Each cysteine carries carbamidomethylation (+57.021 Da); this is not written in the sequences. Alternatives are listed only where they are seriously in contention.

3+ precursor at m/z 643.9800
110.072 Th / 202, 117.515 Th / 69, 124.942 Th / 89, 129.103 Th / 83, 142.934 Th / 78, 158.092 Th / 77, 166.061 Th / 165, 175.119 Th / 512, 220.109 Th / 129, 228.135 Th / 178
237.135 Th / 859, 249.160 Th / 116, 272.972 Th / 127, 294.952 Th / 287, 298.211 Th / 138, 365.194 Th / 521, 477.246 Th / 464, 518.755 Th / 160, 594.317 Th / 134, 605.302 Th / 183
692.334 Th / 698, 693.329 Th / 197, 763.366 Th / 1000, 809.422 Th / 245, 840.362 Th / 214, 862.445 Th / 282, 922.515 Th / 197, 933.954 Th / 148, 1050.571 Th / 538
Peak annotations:
175.119 y1
477.246 y4
605.302 y5
692.334 y6
763.366 y7
862.445 y8
840.362 b7
158.092 y1-17
228.135 internal VQ
110.072 imm. H
Shortlist:
1) QHLSNMEVQVASQSSQR isolated at M+1: 90%
Modifications: none; Share of listed intensity explained: 47%; Backbone bonds with an ion: 7 of 16; Protein: Nucleoprotein TPR (TPR, P12270); Species: Homo sapiens; Precursor neutral mass: 1928.918 Da (M+1 peak); Residues the ladder does not order: Q1-E7, V8-Q9, S14-Q16

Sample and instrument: Source species: Homo sapiens. Proteins were proteolysed with trypsin. Precursor fragmentation: HCD.